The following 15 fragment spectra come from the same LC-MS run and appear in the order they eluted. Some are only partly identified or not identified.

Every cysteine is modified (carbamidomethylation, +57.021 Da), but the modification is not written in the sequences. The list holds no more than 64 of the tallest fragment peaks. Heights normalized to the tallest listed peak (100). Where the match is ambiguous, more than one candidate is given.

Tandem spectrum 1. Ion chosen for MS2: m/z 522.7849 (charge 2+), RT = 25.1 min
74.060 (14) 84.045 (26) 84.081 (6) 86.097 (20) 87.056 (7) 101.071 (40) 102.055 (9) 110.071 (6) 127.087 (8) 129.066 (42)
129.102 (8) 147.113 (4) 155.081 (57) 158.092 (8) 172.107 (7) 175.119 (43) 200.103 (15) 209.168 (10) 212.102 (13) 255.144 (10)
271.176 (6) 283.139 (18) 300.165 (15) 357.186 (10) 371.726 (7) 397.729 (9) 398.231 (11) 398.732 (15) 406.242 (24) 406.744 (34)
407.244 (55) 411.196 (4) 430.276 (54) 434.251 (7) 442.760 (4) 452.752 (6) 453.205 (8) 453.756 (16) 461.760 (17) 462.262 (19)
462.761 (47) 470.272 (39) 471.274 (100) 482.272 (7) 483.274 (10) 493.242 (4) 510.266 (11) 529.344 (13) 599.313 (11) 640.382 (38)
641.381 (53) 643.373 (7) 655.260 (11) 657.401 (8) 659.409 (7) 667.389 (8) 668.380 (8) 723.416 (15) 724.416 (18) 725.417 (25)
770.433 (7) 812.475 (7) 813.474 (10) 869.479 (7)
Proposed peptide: unidentified

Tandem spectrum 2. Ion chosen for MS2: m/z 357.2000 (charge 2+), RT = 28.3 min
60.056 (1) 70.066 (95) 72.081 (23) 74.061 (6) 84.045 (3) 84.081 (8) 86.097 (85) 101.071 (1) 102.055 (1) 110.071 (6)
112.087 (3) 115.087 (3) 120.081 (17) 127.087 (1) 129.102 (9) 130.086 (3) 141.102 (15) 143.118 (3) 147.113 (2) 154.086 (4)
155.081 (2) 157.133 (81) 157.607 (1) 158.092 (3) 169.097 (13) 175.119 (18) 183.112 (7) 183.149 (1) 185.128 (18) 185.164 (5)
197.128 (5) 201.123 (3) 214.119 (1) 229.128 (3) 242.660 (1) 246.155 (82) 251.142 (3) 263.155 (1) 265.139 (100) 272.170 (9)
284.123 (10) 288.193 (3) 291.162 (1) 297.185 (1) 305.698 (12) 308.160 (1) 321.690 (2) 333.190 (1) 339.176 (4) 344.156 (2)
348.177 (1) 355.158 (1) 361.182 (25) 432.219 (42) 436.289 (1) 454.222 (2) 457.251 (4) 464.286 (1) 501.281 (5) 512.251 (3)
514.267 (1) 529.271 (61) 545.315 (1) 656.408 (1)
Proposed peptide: ALPADAR
Posterior probability: 0.90
Alternatives: nothing close
Precursor mass error: -1.9 ppm; Matched intensity: 79%; Bonds covered: 5 of 6
Labelled peaks: 70.066 is imm(P); 86.097 is imm(L/I); 112.087 is imm(R-NH3); 141.102 is int PA-CO; 157.133 is a2; 158.092 is y1-NH3; 169.097 is int PA; 175.119 is y1; 185.128 is b2; 229.128 is y2-NH3; 246.155 is y2; 265.139 is y5++; 284.123 is int PAD; 344.156 is y3-NH3; 355.158 is int PADA; 361.182 is y3; 432.219 is y4; 529.271 is y5

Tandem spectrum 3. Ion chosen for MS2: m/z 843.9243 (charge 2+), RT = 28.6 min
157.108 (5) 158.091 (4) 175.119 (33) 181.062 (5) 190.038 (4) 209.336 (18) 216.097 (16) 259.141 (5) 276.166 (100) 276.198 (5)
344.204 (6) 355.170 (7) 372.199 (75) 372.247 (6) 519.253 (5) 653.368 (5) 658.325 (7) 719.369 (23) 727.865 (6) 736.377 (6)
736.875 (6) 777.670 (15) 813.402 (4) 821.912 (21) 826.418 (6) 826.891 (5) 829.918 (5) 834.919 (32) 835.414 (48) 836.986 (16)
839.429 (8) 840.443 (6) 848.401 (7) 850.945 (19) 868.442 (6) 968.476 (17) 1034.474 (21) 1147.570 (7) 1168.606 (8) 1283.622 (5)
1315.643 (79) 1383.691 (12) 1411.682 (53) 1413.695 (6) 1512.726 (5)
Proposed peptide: no peptide assigned

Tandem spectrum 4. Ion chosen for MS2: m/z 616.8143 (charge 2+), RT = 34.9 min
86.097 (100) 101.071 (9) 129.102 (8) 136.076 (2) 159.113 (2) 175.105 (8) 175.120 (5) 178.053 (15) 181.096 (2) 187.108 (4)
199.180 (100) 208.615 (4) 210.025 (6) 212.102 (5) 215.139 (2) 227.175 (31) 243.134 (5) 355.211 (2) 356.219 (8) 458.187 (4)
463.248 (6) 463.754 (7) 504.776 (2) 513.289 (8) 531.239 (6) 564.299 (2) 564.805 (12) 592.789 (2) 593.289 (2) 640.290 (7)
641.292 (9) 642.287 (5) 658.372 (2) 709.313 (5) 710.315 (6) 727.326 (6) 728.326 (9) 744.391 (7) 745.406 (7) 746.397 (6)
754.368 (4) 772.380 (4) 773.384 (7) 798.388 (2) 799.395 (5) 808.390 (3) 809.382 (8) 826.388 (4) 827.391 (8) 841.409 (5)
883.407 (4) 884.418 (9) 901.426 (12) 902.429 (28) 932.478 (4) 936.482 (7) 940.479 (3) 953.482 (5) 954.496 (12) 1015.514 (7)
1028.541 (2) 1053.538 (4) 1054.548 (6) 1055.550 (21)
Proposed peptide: GAGGWRSTERR
Posterior probability: 0.25
Alternatives: other, probability 0.75
Labelled peaks: 101.071 is a2; 175.120 is y1; 773.384 is b8; 884.418 is b9-H2O; 902.429 is b9

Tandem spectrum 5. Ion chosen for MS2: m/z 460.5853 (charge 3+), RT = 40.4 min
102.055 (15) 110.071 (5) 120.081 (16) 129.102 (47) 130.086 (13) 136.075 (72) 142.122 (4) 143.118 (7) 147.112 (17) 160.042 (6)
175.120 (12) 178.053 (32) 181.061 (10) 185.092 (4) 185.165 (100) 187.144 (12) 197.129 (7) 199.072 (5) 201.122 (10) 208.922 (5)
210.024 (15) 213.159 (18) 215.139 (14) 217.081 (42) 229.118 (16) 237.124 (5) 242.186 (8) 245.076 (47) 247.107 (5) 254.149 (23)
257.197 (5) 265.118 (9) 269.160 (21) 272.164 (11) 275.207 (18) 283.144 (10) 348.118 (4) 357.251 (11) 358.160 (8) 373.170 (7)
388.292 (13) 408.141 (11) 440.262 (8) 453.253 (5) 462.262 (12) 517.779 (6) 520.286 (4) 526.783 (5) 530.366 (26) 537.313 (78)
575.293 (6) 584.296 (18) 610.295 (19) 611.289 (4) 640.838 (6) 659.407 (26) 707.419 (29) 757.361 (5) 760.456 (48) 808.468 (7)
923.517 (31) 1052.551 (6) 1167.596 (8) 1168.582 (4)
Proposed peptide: VLDTGLWRYTR
Posterior probability: 0.45
Alternatives: other, probability 0.55
Labelled peaks: 136.075 is imm(Y); 175.120 is y1; 185.165 is a2; 213.159 is b2; 517.779 is y8-H2O++; 526.783 is y8++; 575.293 is y9-H2O++; 584.296 is y9++; 640.838 is y10++; 1052.551 is y8; 1167.596 is y9

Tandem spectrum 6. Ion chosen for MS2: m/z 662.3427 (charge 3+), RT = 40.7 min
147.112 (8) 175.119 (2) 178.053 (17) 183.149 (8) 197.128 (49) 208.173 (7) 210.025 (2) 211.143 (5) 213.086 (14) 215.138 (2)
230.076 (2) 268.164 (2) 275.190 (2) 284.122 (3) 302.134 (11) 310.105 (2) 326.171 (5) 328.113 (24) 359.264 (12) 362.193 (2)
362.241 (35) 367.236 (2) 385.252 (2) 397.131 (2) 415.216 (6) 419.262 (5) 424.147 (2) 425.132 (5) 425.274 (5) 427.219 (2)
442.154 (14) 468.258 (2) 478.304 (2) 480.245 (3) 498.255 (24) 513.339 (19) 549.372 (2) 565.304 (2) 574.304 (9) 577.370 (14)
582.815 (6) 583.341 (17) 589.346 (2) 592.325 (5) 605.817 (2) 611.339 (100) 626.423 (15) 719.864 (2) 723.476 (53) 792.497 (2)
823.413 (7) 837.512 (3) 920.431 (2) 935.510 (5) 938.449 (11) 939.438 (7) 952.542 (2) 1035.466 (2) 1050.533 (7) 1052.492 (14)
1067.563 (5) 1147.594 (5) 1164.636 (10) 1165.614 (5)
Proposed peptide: no peptide assigned

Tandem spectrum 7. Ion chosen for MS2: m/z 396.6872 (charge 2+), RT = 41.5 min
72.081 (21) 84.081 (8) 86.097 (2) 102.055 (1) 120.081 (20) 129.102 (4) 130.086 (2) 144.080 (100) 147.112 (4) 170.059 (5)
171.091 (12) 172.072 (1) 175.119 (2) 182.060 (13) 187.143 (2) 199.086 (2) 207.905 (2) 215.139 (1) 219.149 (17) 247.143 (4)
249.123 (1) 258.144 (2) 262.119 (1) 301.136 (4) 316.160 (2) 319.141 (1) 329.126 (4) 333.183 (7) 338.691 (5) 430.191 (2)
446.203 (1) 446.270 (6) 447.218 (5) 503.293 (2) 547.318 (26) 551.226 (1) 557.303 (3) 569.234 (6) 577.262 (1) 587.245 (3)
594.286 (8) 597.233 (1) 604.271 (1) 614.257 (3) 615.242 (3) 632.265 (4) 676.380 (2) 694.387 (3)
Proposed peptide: none found

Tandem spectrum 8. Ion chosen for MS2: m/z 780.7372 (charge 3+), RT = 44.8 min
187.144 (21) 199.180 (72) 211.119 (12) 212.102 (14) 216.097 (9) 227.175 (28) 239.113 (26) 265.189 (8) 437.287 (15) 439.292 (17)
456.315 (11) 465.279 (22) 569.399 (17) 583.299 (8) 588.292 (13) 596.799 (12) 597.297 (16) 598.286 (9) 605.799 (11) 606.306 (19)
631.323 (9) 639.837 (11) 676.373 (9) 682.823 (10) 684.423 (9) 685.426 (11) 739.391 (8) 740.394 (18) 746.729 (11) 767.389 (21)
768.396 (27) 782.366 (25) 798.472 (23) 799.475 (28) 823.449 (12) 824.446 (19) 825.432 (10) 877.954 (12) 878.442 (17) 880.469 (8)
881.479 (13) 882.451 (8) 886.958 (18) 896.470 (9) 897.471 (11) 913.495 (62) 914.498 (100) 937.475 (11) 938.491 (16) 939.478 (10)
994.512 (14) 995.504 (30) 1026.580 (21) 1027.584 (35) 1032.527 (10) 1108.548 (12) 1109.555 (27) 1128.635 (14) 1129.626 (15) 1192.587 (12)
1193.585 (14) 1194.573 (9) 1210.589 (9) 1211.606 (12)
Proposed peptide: unassigned

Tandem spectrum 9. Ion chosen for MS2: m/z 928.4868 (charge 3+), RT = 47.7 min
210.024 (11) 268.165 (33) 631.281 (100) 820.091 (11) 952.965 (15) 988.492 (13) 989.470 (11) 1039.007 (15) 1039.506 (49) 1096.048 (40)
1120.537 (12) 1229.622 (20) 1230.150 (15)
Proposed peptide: none found

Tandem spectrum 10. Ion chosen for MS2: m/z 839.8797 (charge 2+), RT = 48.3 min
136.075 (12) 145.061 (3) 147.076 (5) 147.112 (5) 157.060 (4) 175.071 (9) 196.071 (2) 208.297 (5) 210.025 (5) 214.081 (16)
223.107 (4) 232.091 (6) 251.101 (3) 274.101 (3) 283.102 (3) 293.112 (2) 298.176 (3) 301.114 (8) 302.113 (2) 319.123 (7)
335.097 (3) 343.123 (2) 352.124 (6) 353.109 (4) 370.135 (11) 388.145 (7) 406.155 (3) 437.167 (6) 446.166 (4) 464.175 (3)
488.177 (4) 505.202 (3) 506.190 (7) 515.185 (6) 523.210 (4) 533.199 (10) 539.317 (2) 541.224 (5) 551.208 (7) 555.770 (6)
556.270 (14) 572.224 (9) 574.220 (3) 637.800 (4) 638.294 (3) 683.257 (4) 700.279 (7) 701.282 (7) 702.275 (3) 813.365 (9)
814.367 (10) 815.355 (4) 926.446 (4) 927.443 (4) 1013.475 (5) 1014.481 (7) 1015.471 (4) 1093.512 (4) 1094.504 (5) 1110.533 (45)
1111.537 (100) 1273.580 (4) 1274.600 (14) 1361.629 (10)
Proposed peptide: no reliable match

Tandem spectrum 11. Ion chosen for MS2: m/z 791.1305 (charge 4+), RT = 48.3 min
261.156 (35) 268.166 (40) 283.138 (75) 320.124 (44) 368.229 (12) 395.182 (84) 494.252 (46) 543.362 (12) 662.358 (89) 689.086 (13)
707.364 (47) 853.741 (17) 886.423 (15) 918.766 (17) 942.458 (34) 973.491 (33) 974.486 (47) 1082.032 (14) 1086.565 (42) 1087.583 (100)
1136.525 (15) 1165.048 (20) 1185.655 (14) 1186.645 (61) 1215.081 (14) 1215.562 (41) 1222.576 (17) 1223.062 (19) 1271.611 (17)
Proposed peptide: unknown
Seems to contain ions of: AWHVIDAEDVVLGR, 2+, precursor 790.42. Ions: 395.182 is b3; 494.252 is b4; 543.362 is y5; 973.491 is y9; 1185.655 is y11

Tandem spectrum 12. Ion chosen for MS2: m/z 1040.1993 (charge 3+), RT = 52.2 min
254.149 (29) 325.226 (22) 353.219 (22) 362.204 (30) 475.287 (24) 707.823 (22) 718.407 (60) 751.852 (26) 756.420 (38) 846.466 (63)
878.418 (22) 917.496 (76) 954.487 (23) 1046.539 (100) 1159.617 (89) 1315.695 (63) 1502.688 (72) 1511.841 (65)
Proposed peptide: QQTTLEMIASENFAPLSVLQAQGSVLTNK
Posterior probability: 0.60
Alternatives: other, probability 0.40
Labelled peaks: 362.204 is y3; 475.287 is y4; 718.407 is y7; 846.466 is y8; 917.496 is y9

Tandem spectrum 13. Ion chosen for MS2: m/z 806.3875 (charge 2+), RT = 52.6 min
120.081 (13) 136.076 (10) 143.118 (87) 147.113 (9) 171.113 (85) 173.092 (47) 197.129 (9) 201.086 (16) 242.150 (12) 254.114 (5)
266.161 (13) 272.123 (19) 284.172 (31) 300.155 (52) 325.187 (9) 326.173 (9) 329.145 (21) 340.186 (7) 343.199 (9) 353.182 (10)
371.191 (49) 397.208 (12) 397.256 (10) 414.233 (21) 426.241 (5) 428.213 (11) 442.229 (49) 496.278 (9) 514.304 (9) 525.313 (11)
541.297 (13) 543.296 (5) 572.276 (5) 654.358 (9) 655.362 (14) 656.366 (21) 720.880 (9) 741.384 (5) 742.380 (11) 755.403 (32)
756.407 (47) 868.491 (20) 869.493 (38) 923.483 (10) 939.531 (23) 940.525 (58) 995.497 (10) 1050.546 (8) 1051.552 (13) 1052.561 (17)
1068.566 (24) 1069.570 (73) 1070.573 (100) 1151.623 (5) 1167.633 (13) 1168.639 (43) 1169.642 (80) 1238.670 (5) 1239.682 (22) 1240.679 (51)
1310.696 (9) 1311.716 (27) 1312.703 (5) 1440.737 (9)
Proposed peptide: unknown
Seems to contain ions of: GIEAAVEAITEQLHK, 2+, precursor 804.93. Ions: 147.113 is y1; 171.113 is b2; 284.172 is y2; 300.155 is b3; 371.191 is b4; 397.256 is y3; 442.229 is b5; 525.313 is y4; 541.297 is b6; 654.358 is y5; 755.403 is y6; 868.491 is y7; 939.531 is y8; 1068.566 is y9; 1167.633 is y10; 1238.670 is y11

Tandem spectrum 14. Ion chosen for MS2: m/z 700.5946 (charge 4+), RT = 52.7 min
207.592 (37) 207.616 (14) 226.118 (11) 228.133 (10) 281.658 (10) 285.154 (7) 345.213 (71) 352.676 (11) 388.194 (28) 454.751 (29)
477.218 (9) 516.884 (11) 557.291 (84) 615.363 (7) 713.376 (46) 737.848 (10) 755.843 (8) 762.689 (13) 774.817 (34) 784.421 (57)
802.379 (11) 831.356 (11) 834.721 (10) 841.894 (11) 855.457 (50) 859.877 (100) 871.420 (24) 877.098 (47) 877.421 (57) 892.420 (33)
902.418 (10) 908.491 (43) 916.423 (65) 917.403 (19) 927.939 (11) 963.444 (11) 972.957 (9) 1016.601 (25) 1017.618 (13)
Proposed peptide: no reliable match

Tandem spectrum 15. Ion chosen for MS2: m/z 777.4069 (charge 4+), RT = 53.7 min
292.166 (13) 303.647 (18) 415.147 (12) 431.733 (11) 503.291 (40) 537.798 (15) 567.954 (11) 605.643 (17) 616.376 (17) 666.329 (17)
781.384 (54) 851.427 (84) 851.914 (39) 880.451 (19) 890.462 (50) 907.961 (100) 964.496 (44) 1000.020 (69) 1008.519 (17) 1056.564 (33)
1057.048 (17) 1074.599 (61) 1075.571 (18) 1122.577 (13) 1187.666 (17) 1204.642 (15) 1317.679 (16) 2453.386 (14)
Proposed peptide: no peptide assigned

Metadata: Sample origin: Amycolatopsis mediterranei S699. Sample conditions: material: cells. The protein sample was treated with trypsin for digestion. The measurements were made on Q Exactive.